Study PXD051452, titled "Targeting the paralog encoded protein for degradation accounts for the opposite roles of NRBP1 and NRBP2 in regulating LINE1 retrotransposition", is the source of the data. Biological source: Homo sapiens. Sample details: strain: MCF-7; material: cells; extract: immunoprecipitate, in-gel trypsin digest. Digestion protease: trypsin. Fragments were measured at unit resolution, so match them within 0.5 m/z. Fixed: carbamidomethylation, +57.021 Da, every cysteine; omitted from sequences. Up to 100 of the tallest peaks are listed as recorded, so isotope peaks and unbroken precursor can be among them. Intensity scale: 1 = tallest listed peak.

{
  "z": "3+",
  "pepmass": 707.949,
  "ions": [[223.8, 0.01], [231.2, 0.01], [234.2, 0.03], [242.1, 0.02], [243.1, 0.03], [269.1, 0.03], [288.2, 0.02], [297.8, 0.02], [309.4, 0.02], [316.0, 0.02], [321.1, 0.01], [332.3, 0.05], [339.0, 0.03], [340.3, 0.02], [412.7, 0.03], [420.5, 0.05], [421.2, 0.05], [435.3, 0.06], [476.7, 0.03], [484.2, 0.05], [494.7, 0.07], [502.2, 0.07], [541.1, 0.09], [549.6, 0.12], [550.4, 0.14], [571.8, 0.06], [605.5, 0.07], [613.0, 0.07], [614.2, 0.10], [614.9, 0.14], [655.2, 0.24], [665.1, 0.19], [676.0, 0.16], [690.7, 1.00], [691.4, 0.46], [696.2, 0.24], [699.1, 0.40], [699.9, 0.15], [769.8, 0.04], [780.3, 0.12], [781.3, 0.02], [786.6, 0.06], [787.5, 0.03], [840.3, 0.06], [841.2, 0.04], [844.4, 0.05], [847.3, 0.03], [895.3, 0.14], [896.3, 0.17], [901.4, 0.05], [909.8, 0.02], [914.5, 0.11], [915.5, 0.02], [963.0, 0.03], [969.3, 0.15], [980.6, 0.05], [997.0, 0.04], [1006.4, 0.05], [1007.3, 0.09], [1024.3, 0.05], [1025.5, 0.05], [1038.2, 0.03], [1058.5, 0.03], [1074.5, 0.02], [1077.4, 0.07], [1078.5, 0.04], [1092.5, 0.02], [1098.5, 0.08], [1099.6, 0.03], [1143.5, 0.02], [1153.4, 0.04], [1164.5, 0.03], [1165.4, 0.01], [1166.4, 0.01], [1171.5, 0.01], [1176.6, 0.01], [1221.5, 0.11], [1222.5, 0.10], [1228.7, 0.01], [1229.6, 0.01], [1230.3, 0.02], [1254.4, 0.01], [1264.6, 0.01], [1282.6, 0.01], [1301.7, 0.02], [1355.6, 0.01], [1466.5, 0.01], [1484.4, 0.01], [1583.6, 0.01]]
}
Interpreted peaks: y2 (234.2) | y5 (435.3) | y7 (665.1) | y8 (780.3) | y9 (895.3) | y10 (1024.3) | y11 (1153.4) | y13++ (699.1) | b8 (840.3) | b9 (969.3) | b10 (1098.5) | b10++ (549.6) | b11++ (614.2) | b15++ (844.4) | b17++ (901.4) | y10-H2O (1006.4) | y10-NH3 (1007.3) | b10-H2O++ or b10-NH3++ (541.1) | y13-H2O++ or y13-NH3++ (690.7) | y8 isotope (781.3) | b8 isotope (841.2) | b10 isotope (1099.6)
Best hit: GKHSLDSDEEEDDDDGGSSK [99%]
Elemental formula: C81H124N24O43 | Theoretical neutral mass: 2120.8254 Da | Matched intensity: 44% | Bond coverage: 10 of 19 | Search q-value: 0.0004 | Source protein: CD2 antigen cytoplasmic tail-binding protein 2 (CD2BP2, O95400) | Residues: 43-62 | Neutral mass: 2120.825 Da